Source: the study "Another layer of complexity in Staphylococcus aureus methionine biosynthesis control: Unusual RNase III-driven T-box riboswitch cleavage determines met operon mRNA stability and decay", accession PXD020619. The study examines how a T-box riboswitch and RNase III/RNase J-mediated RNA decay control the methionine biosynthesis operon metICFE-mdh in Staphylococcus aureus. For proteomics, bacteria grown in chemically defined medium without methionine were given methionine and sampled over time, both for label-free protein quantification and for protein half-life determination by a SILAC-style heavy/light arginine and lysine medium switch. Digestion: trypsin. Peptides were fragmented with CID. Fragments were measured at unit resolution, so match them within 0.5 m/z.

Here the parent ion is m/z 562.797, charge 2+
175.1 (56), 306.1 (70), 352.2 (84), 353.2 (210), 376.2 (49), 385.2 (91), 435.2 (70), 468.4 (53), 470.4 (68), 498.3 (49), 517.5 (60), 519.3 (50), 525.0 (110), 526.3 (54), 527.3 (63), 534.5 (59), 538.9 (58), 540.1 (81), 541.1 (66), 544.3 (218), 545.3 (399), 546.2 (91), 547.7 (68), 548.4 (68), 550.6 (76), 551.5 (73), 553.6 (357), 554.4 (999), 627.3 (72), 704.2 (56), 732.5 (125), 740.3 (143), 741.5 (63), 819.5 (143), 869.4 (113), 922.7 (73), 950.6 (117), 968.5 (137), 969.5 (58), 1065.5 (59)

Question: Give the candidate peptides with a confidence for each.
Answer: RVEIAYSMR
Chance of being right: 99%

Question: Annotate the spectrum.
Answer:
y1	175.1
y2	306.1
y3-NH3	376.2
b3	385.2
y7(2+)	435.2
b4	498.3
precursor-H2O(2+)	553.6
y5	627.3
b6	732.5
y6	740.3
y6 13C	741.5
b7	819.5
y7	869.4
b8	950.6
y8	968.5
y8 13C	969.5

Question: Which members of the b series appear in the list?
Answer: b3, b4, b6, b7 and b8.